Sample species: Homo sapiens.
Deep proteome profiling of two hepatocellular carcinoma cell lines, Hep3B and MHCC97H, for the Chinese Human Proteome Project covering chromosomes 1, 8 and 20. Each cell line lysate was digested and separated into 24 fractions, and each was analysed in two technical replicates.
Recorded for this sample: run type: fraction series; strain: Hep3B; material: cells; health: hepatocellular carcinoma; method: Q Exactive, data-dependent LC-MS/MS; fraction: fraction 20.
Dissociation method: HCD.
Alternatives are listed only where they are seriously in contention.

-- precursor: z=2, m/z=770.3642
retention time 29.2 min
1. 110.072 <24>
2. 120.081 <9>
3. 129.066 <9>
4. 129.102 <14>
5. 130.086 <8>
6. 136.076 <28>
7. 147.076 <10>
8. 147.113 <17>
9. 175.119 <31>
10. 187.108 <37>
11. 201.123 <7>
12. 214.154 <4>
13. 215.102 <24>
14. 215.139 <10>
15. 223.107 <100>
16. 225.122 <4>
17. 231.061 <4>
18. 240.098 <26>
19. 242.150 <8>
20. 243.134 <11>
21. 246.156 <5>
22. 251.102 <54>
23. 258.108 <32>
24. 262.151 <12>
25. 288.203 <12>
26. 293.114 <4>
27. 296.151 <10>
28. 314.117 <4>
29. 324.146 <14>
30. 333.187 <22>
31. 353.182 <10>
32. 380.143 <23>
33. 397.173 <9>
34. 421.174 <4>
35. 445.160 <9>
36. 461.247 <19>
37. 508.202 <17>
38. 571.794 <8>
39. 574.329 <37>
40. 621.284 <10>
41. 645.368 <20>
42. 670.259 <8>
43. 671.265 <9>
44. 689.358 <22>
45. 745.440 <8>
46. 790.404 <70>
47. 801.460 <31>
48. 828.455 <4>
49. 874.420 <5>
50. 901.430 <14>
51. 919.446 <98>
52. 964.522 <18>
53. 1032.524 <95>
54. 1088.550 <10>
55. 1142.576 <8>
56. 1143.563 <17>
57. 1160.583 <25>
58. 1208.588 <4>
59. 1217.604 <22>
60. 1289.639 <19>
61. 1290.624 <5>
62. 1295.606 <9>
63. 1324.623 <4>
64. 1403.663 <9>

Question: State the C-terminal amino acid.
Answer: Arginine, written R.

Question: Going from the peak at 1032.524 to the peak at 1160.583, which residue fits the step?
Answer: Here the gap is 128.059, a match for glutamine (Q) with its residue mass of 128.059.

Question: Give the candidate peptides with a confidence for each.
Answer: SYEQLETDLQASR 99%

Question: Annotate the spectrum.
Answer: 223.11 (a(2)+); 919.45 (y(8)+); 1032.52 (y(9)+); 790.40 (y(7)+); 251.10 (b(2)+); 574.33 (y(5)+); 258.11 (EQ internal); 175.12 (y(1)+); 136.08 (imm(Y)); 240.10 (EQ-H2O internal); 1160.58 (y(10)+); 380.14 (b(3)+); 333.19 (y(3)+); 689.36 (y(6)+); 461.25 (y(4)+); 1289.64 (y(11)+); 508.20 (b(4)+); 1143.56 (y(10)-NH3+); 901.43 (y(8)-H2O+); 262.15 (y(2)+); 243.13 (LE internal); 215.14 (LE-CO internal); 621.28 (b(5)+); 571.79 (y(10)-H2O++); 1142.58 (y(10)-H2O+); 242.15 (QL internal); 225.12 (LE-H2O internal); 293.11 (YE internal); 214.15 (QL-CO internal); 421.17 (YEQ internal)

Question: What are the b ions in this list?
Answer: b2, b3, b4 and b5.

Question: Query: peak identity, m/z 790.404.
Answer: m/z 790.404, ion y(7)+, the last 7 residues (TDLQASR), charge 1+.

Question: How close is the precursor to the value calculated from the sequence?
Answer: The theoretical m/z is 770.3679, which gives an error of -4.8 ppm.

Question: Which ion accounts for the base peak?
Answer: Identity of m/z 223.107: a(2)+ - the first 2 residues (SY), charge 1+, minus CO.